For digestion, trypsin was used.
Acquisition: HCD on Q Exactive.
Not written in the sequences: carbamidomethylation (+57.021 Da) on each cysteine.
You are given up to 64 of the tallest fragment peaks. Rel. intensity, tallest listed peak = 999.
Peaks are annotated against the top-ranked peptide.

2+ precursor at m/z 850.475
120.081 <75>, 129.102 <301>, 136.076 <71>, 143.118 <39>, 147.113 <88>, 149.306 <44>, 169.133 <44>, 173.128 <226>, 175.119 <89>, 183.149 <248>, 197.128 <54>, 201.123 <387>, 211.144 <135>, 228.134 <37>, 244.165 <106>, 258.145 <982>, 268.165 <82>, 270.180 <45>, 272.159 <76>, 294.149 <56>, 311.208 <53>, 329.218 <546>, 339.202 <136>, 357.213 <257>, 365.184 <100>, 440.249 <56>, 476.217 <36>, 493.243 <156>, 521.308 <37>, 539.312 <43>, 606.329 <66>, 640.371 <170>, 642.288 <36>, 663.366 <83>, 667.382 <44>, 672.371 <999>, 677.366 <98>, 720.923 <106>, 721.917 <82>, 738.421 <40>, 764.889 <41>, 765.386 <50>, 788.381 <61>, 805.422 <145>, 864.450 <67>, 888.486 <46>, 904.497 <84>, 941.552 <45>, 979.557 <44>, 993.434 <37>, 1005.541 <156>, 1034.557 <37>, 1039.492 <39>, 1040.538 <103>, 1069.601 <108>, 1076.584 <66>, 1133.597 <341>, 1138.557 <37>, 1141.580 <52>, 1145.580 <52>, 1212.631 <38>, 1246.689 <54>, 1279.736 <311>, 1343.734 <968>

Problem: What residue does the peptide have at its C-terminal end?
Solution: Lysine (K)

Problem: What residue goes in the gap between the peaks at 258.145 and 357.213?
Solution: The interval measures 99.068 and matches valine (V), residue mass 99.068.

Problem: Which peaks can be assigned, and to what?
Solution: 147.113 (y1 +K), 294.149 (y2 +M(+15.99)), 365.184 (y3 +A), 493.243 (y4 +Q), 606.329 (y5 +I), 677.366 (y6 +A), 805.422 (y7 +Q), 904.497 (y8 +V), 1005.541 (y9 +T), 1076.584 (y10 +A), 1133.597 (y11 +G), 1246.689 (y12 +I), 1343.734 (y13 +P), 672.371 (y13^2), 201.123 (b2 +SL), 258.145 (b3 +G), 357.213 (b4 +V), 129.102 (y1-18), 476.217 (y4-17), 1069.601 (y11-64), 1279.736 (y13-64), 640.371 (y13-64^2), 663.366 (y13-18^2), 339.202 (b4-18), 173.128 (a2), 329.218 (a4), 169.133 (int(VP-28)), 183.149 (int(PI-28)), 197.128 (int(VP)), 211.144 (int(PI)), 228.134 (int(VQ)), 268.165 (int(PIG)), 270.180 (int(LGV)), 272.159 (int(ATV)), 440.249 (int(PIGAT))

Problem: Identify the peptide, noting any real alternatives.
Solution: {"SLGVPIGATVQAIQAM(+15.99)K": 0.99}

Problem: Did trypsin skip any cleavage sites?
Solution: Count: 0.

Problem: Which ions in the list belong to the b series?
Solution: b2, b3 and b4.